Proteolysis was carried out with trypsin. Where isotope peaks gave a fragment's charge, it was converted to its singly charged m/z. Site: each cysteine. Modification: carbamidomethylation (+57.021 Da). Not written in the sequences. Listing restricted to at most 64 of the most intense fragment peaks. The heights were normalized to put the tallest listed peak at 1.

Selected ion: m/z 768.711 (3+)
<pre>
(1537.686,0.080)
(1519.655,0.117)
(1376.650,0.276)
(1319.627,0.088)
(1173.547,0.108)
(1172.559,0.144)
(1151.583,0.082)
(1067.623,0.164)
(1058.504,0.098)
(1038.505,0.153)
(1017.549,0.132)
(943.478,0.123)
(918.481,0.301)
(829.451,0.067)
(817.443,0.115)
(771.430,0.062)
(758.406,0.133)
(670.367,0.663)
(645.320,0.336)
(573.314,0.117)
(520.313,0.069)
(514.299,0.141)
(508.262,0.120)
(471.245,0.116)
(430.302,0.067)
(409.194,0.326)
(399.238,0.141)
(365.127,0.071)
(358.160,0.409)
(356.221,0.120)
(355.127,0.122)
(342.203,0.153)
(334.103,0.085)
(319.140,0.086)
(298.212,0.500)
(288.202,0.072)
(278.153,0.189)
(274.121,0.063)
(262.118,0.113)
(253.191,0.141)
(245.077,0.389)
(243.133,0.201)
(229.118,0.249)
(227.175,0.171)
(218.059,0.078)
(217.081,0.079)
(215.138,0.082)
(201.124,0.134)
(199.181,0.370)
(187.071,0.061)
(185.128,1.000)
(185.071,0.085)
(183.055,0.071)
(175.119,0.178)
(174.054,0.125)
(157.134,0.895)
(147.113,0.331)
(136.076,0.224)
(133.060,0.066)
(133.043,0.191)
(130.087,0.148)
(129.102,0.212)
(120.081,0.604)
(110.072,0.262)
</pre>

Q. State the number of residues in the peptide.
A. The peptide is 20 residues long.

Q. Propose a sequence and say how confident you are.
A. ALLIDELCGFNDNALHVMMK
P(correct): 99%
Lower-ranked matches: none in contention

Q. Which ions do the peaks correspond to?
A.
110.07,immonium H
120.08,immonium F
129.10,y1-H2O
130.09,y1-NH3
133.04,immonium C(cam)
147.11,y1
157.13,a2
185.13,b2
199.18,LL-CO internal
201.12,ID-CO internal
215.14,EL-CO internal
217.08,DE-CO internal
218.06,CG internal
227.18,LL internal
229.12,ID internal
243.13,EL internal
245.08,DE internal
262.12,FN internal
274.12,LC internal
278.15,y2
298.21,b3
319.14,GFN internal
342.20,LID internal
358.16,IDE internal
365.13,CGF internal
409.19,y3
471.25,LIDE internal
508.26,y4
645.32,y5
758.41,y6
829.45,y7
943.48,y8
1058.50,y9
1172.56,y10
1319.63,y11
1376.65,y12
1519.66,y13-NH3

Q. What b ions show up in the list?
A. b2 and b3.